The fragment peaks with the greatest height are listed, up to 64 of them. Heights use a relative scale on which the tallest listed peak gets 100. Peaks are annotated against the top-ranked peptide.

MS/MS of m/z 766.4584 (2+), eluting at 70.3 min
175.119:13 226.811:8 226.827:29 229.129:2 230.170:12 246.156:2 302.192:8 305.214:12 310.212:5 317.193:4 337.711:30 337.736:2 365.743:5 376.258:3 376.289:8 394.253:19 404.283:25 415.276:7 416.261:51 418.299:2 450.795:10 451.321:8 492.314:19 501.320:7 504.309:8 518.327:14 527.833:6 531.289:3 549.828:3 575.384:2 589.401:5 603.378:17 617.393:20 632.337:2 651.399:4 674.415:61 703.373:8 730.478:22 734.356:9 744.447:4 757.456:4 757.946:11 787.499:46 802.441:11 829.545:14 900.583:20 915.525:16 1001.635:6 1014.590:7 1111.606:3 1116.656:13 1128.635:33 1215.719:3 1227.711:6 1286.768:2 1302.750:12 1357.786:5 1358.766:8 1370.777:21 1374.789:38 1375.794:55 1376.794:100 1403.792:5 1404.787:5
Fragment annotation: y4 at 416.261 | y11 at 1128.635 | b1 at 404.283 | b4 at 730.478 | b6 at 900.583 | b3 at 617.393 | y9 at 915.525 | b5 at 829.545 | b2 at 518.327 | b8 at 1116.656 | y1 at 175.119 | intact tag at 305.214 | parent-NH3++ at 757.946 | y8 at 802.441 | a1 at 376.289 | y7 at 703.373 | y10 at 1014.590 | b7 at 1001.635 | a3 at 589.401 | y3 at 317.193 | parent-H2O++ at 757.456 | y11-NH3 at 1111.606 | b9 at 1215.719 | y5 at 531.289 | y2-NH3 at 229.129 | b10 at 1286.768 | y6 at 632.337 | y2 at 246.156
Suggested sequence: [TMTpro]-VNVLVATDVAAR
Probability correct: 0.99
PTMs: a TMTpro tag on the N-terminus
Backbone bonds with an ion: 11 of 11
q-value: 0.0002
Measured neutral mass: 1530.902 Da

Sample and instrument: The peptides result from digestion with trypsin. For these measurements the instrument was Orbitrap Fusion Lumos.